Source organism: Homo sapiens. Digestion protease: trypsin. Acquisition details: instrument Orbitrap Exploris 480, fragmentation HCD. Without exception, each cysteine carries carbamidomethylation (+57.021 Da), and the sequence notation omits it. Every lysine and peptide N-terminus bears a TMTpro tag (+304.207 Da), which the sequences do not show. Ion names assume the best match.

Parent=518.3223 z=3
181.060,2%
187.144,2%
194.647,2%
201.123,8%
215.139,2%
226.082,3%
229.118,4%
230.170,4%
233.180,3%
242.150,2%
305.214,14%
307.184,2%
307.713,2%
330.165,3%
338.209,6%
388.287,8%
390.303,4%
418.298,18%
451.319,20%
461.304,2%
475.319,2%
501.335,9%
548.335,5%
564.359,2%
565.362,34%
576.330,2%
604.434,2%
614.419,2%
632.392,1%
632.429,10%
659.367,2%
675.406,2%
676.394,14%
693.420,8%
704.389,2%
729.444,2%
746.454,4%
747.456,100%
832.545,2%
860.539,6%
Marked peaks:
internal TL-CO: 187.144
internal LD-CO: 201.123
internal TL: 215.139
internal LD: 229.118
internal IQ: 242.150
intact tag: 305.214
internal TLD: 330.165
a1: 390.303
b1: 418.298
y1: 451.319
b2-H2O: 501.335
y2-NH3: 548.335
y2: 565.362
a3: 604.434
b3-H2O: 614.419
b3: 632.429
y3-H2O: 675.406
y3-NH3: 676.394
y3: 693.420
b4-H2O: 729.444
b4: 747.456
a5: 832.545
b5: 860.539
ID: LTLDIQNK (99%)
PTMs: only the fixed ones; Molecular formula: C57[13C]14H123N13[15N]4O20; Precursor mass error: -2.0 ppm; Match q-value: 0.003; Protein's organism: Homo sapiens; Precursor neutral mass: 1551.945 Da; Order not fixed by the main ion series: T2-L3